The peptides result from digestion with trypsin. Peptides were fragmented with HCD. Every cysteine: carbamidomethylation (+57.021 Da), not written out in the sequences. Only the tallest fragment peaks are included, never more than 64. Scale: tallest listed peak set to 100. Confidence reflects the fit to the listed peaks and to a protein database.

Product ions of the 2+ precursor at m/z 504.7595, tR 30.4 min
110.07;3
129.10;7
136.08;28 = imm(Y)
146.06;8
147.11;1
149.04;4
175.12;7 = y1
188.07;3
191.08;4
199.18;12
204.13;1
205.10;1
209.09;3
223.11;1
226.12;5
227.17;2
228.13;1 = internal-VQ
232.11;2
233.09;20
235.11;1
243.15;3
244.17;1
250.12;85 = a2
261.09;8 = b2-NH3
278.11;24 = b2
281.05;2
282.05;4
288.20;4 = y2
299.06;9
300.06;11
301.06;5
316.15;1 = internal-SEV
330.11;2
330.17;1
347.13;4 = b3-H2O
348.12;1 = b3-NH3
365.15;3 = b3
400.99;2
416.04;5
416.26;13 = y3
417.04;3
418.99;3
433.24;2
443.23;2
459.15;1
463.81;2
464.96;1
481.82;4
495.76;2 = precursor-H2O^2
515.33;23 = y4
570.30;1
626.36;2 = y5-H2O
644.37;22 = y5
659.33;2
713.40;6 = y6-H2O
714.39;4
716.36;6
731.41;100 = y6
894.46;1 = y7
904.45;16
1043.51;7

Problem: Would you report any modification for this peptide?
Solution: No.

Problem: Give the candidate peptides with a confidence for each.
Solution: NYSEVQIR - 0.99

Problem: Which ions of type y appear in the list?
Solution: y1, y2, y3, y4, y5, y6 and y7.

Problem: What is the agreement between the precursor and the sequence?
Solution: Since the calculated m/z is 504.7591, the error works out to +0.8 ppm.